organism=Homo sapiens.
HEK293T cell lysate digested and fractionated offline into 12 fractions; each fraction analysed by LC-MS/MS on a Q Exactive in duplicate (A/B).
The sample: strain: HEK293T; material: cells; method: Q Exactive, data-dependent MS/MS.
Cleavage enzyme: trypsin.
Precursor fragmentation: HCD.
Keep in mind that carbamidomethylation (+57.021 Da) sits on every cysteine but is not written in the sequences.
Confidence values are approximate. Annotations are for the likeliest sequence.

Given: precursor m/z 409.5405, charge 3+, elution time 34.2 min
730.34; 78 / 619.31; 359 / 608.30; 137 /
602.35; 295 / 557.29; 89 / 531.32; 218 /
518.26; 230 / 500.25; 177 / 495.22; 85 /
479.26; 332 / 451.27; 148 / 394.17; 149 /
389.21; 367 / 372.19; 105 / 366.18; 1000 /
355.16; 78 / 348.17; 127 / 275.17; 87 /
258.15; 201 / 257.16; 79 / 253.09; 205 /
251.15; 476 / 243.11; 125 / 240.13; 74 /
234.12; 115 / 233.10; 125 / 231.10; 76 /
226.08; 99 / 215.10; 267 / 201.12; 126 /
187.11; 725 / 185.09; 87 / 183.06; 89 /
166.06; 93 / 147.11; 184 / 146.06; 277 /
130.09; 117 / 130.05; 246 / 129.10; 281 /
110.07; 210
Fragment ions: 147.11 [y1] | 275.17 [y2] | 389.21 [y3] | 518.26 [y4] | 619.31 [y5] | 251.15 [b2] | 366.18 [b3] | 479.26 [b4] | 240.13 [b4++] | 608.30 [b5] | 129.10 [y1-H2O] | 130.09 [y1-NH3] | 257.16 [y2-H2O] | 258.15 [y2-NH3] | 372.19 [y3-NH3] | 500.25 [y4-H2O] | 730.34 [y6-H2O] | 348.17 [b3-H2O] | 451.27 [a4] | 231.10 [internal ET] | 243.11 [internal NQ] | 253.09 [internal HD] | 495.22 [internal HDIE] | 110.07 [Imm-H]
Peptide call: LHDIETENQK, 0.99
Formula: C51H83N15O20
Theoretical neutral mass: 1225.5939 Da
Cleavages seen: 8 of 9
From protein: Homeobox protein cut-like 1 (CUX1, P39880)
Taxon: Homo sapiens
Neutral mass: 1225.600 Da